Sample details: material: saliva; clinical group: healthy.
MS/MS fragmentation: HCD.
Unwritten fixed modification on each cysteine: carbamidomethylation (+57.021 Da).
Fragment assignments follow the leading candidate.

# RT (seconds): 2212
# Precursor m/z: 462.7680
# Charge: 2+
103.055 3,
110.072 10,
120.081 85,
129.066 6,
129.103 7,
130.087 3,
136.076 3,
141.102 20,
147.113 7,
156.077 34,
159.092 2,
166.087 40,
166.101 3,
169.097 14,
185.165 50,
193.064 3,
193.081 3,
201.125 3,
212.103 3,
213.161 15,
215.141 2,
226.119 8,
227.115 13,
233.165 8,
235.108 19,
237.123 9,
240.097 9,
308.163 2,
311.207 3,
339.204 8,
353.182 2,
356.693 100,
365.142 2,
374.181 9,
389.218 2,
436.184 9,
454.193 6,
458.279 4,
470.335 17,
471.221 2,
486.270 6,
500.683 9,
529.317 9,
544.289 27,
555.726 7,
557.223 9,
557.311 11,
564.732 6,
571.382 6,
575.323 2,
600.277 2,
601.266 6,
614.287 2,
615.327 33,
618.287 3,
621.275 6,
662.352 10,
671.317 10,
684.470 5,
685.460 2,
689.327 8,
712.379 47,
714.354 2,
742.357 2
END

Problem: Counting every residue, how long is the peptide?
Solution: It contains 9 residues.

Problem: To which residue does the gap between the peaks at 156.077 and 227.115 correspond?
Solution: Gap of 71.038 observed, consistent with residue mass 71.037 for alanine (A).

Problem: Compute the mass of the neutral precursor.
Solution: Neutral mass = 2 × (m/z − 1.00728) = 923.521 Da.

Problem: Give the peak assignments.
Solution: y1 +H at 156.08 | y2 +A at 227.12 | y3 +F at 374.18 | y5 +GL at 544.29 | y6 +A at 615.33 | y7 +P at 712.38 | y7²⁺ at 356.69 | b2 +VL at 213.16 | a2 at 185.17 | internal AG at 129.07 | internal PA-CO at 141.10 | internal PA at 169.10 | internal PAG at 226.12 | internal LPAG at 339.20 | internal AGLF at 389.22 | internal PAGLF at 486.27 | internal PAGLFA at 557.31 | immonium H at 110.07 | immonium F at 120.08

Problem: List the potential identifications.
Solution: VLPAGLFAH [almost certain, 99%]